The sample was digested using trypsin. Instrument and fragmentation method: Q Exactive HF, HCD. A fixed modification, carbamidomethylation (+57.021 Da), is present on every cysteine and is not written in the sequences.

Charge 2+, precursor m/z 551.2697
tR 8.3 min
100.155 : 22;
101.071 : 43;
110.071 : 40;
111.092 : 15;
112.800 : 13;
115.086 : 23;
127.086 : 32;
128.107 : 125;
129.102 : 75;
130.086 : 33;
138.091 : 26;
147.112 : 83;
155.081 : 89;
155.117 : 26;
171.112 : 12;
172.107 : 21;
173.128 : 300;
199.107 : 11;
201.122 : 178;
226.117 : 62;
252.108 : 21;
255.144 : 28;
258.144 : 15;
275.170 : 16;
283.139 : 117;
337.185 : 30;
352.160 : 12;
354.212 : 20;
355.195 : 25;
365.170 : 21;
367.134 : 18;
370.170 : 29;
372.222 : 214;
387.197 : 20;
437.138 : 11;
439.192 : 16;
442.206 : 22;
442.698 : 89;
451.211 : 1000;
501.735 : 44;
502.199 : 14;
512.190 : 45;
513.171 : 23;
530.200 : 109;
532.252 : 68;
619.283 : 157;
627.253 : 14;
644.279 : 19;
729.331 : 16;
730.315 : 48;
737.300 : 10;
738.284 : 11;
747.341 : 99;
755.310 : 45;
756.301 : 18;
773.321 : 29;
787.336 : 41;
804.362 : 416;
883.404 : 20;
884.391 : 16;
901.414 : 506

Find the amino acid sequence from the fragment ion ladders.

The precursor sits at m/z 551.2697 with charge 2+, so the neutral mass is 1100.525 Da.

The y series goes from the C-terminus, and its starting value is water plus a proton (19.018):
y1 147.112: +128.094 = K
y2 275.170: +128.058 = Q
y3 372.222: +97.052 = P
y4 532.252: +160.030 = C(+57.02)
y5 619.283: +87.031 = S
y6 747.341: +128.058 = Q
y7 804.362: +57.021 = G
y8 901.414: +97.052 = P
Between the last y ion and the whole peptide (MH+): 200.12 = a gap consistent with L/I + S, or T + V

b ladder from the N-terminus, baseline proton = 1.007:
b2 201.122: +200.115 = a gap consistent with L/I + S, or T + V
b4 355.195: +154.073 = a gap consistent with G + P
b ion 730.315: +375.120 = an unassigned stretch
Beyond the last b ion, up to the whole peptide (MH+, less water): 353.21 = an unassigned stretch

These singly charged ions give only part of the sequence: <200.115>PGQSCPQK.

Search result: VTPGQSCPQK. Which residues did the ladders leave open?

Gap 200.115 -> VT (200.116)
Peptide mass: 1100.528 Da (calculated).

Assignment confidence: 99%
Fragment ions: [(101.071, "imm(Q)"), (127.086, "PG-CO internal"), (129.102, "y_1-H2O+"), (130.086, "y_1-NH3+"), (147.112, "y_1+"), (155.081, "PG internal"), (171.112, "TP-CO internal"), (173.128, "a_2+"), (199.107, "TP internal"), (201.122, "b_2+"), (226.117, "PQ internal"), (258.144, "y_2-NH3+"), (275.170, "y_2+"), (283.139, "PGQ internal"), (337.185, "b_4-H2O+"), (354.212, "y_3-H2O+"), (355.195, "b_4+"), (365.170, "y_6-H2O++"), (370.170, "PGQS internal"), (372.222, "y_3+"), (442.206, "y_8-H2O++"), (442.698, "y_8-NH3++"), (451.211, "y_8++"), (501.735, "y_9++"), (530.200, "PGQSC internal"), (532.252, "y_4+"), (619.283, "y_5+"), (627.253, "PGQSCP internal"), (729.331, "y_6-H2O+"), (730.315, "b_7+"), (747.341, "y_6+"), (787.336, "y_7-NH3+"), (804.362, "y_7+"), (883.404, "y_8-H2O+"), (884.391, "y_8-NH3+"), (901.414, "y_8+")]